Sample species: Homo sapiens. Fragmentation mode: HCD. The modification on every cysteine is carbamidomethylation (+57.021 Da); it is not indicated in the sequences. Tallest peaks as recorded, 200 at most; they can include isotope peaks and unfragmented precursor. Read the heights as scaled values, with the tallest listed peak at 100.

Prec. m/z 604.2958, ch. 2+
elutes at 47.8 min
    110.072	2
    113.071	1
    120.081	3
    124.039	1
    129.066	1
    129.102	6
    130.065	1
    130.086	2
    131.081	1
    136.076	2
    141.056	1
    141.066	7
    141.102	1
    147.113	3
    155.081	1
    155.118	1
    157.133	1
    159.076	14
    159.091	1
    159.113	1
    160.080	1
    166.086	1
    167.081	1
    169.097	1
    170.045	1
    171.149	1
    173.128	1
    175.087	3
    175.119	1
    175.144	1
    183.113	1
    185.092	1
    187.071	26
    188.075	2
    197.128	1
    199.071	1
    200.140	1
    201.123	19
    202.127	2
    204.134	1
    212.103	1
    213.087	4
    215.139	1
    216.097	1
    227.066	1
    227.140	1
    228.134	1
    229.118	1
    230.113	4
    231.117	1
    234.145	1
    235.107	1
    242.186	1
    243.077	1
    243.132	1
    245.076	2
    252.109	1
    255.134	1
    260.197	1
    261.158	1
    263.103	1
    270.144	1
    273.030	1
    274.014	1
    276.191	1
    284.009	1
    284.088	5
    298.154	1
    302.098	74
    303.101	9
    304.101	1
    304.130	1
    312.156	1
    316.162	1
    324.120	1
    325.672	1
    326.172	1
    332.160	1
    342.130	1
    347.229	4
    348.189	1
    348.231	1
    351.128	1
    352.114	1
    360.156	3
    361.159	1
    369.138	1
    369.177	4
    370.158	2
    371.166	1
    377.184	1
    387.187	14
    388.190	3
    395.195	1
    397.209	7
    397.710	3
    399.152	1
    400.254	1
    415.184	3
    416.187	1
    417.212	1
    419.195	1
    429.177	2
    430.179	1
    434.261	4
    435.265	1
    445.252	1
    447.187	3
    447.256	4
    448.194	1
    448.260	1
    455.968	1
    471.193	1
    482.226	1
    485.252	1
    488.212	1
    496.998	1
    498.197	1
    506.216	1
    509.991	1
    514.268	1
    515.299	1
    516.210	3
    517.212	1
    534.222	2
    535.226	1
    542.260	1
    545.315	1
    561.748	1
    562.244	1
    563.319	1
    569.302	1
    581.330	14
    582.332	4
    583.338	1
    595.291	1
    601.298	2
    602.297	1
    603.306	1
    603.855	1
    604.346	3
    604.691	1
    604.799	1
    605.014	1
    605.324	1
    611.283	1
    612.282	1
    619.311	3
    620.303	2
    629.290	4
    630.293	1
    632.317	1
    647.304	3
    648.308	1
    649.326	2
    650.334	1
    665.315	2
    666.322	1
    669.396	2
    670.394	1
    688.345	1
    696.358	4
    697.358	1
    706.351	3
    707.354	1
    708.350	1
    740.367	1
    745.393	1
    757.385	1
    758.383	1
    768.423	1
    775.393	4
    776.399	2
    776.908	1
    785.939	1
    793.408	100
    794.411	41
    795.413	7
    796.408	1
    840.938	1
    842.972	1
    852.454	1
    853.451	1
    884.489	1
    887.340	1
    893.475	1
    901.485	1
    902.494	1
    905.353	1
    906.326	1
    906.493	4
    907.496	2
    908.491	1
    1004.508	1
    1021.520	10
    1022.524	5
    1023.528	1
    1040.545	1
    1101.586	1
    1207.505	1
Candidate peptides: {"GEDIPDFSSLK": 0.99}
Modifications: none | Chemical formula: C53H82N12O20 | Theoretical neutral mass: 1206.5768 Da | Error: +0.2 ppm | Matched intensity: 79% | Cleavages seen: 9 of 10 | Source protein: Nuclear distribution protein nudE-like 1 (NDEL1, Q9GZM8) | Species: Homo sapiens | Observed mass: 1206.577 Da | Residues whose order the peaks leave open: G1-E2
Peak identities:
120.08 imm F
129.10 y1-H2O
130.09 y1-NH3
147.11 y1
159.08 a2
160.08 a2 isotope
173.13 int(SL-CO)
183.11 int(SL-H2O)
185.09 int(PD-CO)
187.07 b2
188.08 b2 isotope
201.12 int(SL)
202.13 int(SL) isotope
213.09 int(PD)
227.07 int(ED-H2O)
229.12 int(DI)
235.11 int(FS)
242.19 y2-H2O
245.08 int(ED)
260.20 y2
263.10 int(DF)
284.09 b3-H2O
302.10 b3
303.10 b3 isotope
326.17 int(DIP)
347.23 y3
348.23 y3 isotope
360.16 int(PDF)
361.16 int(PDF) isotope
387.19 a4
388.19 a4 isotope
397.21 y7++
397.71 y7++ isotope
415.18 b4
416.19 b4 isotope
434.26 y4
435.27 y4 isotope
447.19 int(PDFS)
448.19 int(PDFS) isotope
534.22 int(PDFSS)
535.23 int(PDFSS) isotope
563.32 y5-H2O
581.33 y5
582.33 y5 isotope
583.34 y5 2nd isotope
595.29 parent-H2O++
647.30 int(PDFSSL)
648.31 int(PDFSSL) isotope
696.36 y6
697.36 y6 isotope
775.39 y7-H2O
776.40 y7-H2O isotope
793.41 y7
794.41 y7 isotope
795.41 y7 2nd isotope
906.49 y8
907.50 y8 isotope
1021.52 y9
1022.52 y9 isotope
1023.53 y9 2nd isotope